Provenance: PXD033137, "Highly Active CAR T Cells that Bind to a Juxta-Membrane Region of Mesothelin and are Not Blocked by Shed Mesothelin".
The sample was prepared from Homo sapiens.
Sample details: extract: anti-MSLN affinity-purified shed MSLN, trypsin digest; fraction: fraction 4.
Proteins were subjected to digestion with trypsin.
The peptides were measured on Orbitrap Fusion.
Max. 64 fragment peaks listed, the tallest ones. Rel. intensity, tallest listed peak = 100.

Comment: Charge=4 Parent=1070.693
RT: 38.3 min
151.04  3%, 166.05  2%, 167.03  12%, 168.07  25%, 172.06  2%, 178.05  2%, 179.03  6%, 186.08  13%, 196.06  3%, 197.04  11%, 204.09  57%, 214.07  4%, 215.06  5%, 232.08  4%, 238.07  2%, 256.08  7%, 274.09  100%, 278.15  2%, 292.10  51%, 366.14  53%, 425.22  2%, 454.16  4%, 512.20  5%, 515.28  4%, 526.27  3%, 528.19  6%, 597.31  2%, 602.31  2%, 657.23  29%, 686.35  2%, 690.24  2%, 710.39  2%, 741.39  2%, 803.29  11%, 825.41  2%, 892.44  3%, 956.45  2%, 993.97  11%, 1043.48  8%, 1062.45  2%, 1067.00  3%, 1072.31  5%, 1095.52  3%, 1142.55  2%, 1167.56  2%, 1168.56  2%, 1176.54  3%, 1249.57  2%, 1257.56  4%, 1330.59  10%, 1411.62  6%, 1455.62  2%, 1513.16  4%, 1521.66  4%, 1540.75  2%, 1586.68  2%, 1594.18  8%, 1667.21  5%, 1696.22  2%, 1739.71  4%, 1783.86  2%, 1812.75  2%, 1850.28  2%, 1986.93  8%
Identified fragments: 278.15 -> y2, 425.22 -> y3, 526.27 -> y4, 597.31 -> y5, 710.39 -> y6, 825.41 -> y7, 956.45 -> y8, 1043.48 -> y9, 1142.55 -> y10, 741.39 -> b7, 168.07 -> ox HexNAc-2H2O, 186.08 -> ox HexNAc-H2O, 204.09 -> ox HexNAc, 274.09 -> ox NeuAc-H2O, 292.10 -> ox NeuAc, 366.14 -> ox HexHexNAc, 528.19 -> ox Hex2HexNAc, 657.23 -> ox HexHexNAcNeuAc, 892.44 -> Y0^2, 993.97 -> Y1^2, 1095.52 -> Y2^2, 1176.54 -> Y3^2, 1257.56 -> Y4^2, 1783.86 -> Y0, 1986.93 -> Y1
Putative IDs:
1) ALSQQNVSMDLATFMK, glycosylated (about 2496 Da of glycan, composition uncertain)	90%
Neutral mass: 4278.743 Da